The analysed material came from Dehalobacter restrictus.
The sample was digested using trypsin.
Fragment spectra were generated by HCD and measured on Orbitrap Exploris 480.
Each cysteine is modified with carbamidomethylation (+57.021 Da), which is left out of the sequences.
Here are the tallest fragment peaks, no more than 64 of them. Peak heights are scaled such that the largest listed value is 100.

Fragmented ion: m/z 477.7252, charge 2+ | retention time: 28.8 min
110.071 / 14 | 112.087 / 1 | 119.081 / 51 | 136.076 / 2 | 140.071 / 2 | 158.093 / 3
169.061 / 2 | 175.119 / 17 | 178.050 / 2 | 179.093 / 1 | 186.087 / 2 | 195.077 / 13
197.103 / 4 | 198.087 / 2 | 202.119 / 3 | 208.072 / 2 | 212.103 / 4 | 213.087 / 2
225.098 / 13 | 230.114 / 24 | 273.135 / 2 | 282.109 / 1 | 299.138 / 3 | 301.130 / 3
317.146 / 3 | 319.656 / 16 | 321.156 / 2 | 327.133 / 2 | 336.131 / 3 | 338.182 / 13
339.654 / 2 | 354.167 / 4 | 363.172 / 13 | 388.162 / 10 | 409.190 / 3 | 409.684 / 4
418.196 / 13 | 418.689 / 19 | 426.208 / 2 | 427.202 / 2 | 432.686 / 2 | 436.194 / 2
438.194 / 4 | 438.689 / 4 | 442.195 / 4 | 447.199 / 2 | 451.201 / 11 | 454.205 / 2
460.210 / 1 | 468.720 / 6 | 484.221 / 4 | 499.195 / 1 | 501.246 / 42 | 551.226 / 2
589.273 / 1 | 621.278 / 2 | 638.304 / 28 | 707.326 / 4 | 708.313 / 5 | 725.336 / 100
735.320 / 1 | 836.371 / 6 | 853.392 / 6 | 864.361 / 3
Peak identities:
* 110.071 = imm. H
* 112.087 = imm. R-NH3
* 136.076 = imm. Y
* 158.093 = y1-NH3
* 175.119 = y1
* 197.103 = int. SH-CO
* 202.119 = a2
* 212.103 = b2-H2O
* 213.087 = b2-NH3
* 225.098 = int. SH
* 230.114 = b2
* 273.135 = int. HY-CO
* 299.138 = b3-H2O
* 301.130 = int. HY
* 317.146 = b3
* 319.656 = y4++
* 321.156 = y2-NH3
* 327.133 = int. YY
* 338.182 = y2
* 354.167 = y5-H2O++
* 363.172 = y5++
* 388.162 = int. SHY
* 418.196 = y6-H2O++
* 418.689 = y6-NH3++
* 426.208 = a4
* 427.202 = y6++
* 436.194 = b4-H2O
* 454.205 = b4
* 468.720 = precursor-H2O++
* 484.221 = y3-NH3
* 501.246 = y3
* 551.226 = int. SHYY
* 621.278 = y4-NH3
* 638.304 = y4
* 707.326 = y5-H2O
* 708.313 = y5-NH3
* 725.336 = y5
* 836.371 = y6-NH3
* 853.392 = y6
Top candidate: TQSHYYR
How sure: almost certain, 99%
Other contenders: none in contention
Modifications: none | Molecular formula: C42H59N13O13 | Precursor mass error: +0.3 ppm | Explained intensity: 76% | Bonds covered: 6 of 6 | Protein: Aminomethyl transferase family protein (GQ588_06410, A0A857DG85) | Location: 414-420 | Protein's organism: Dehalobacter restrictus | Measured neutral mass: 953.436 Da | Stretches of unproven order: none